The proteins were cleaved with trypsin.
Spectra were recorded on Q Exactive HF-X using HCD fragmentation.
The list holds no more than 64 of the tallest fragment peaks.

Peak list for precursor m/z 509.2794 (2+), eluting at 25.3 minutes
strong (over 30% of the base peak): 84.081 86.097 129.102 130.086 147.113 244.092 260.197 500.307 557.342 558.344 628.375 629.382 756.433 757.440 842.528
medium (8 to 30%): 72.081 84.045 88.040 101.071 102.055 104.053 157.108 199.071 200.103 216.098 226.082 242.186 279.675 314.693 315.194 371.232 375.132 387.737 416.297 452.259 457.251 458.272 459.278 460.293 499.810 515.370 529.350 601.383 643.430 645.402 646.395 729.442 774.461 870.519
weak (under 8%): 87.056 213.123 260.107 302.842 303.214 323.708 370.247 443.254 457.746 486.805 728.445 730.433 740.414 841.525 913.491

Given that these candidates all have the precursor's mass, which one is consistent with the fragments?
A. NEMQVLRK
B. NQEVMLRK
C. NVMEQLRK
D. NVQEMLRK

(A)
The b and y ion matches total 10 for A, 6 for B, 4 for C and 4 for D.

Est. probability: 0.99
Peak labels:
147.113 y1
757.440 y6-NH3
129.102 y1-H2O
86.097 L/I immonium
130.086 y1-NH3
84.081 K-NH3 immonium
244.092 b2
101.071 Q immonium
216.098 a2
774.461 y6
643.430 y5
84.045 E-H2O immonium
515.370 y4
375.132 b3
72.081 V immonium
226.082 b2-H2O
416.297 y3
104.053 M immonium
452.259 y7++
102.055 E immonium
387.737 y6++
443.254 y7-H2O++
87.056 a1
303.214 y2